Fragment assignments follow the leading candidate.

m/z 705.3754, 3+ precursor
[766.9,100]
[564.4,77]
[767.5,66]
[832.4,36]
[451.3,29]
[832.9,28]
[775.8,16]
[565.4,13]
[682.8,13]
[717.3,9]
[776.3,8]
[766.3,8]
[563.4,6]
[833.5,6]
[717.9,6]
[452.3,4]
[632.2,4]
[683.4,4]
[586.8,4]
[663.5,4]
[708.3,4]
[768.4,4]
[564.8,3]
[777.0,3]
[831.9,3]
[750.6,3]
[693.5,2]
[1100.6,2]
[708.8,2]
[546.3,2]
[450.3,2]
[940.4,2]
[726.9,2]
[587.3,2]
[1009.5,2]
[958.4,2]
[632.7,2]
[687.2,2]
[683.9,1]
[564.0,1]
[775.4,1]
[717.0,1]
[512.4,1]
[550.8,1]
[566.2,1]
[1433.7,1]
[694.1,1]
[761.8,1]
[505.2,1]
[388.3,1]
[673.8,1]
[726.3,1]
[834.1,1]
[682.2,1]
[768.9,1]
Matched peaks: 564.4 y2 | 832.4 b11++ | 451.3 y1 | 682.8 b8++ | 717.3 b9-H2O++ | 776.3 b10++ | 766.3 y10-H2O++ | 452.3 y1 isotope | 632.2 b7++ | 663.5 y3 | 750.6 y4 | 1100.6 b6 | 546.3 y2-H2O | 940.4 b5
Rank 1: [TMTpro]-MEFDIC[Carbamidomethyl]YTSVLK[TMTpro] (0.99)
Elemental formula: C83[13C]14H154N16[15N]4O27S2 | Calculated mass: 2113.1085 Da | Precursor error: -1.9 ppm | Intensity explained: 40% | Backbone bonds with an ion: 7 of 11 | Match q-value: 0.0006 | Source protein: Phosphoglycerate mutase (PGAM2, G7MLE5) | Protein positions: 50-61 | Species: Macaca mulatta | Precursor neutral mass: 2113.104 Da | Order not fixed by the main ion series: M1-I5

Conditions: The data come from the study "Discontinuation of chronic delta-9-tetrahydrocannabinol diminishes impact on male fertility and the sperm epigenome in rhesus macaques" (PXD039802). Sample origin: Macaca mulatta. Conditions of this sample: run type: fraction series; material: seminal fluid; mixed conditions: pre-THC, moderate THC, heavy THC and post-discontinuation samples plus pooled reference. Peptides were produced with trypsin as the protease. Mass spectrometer: Orbitrap Fusion. MS2 resolution: low (0.5 m/z tolerance).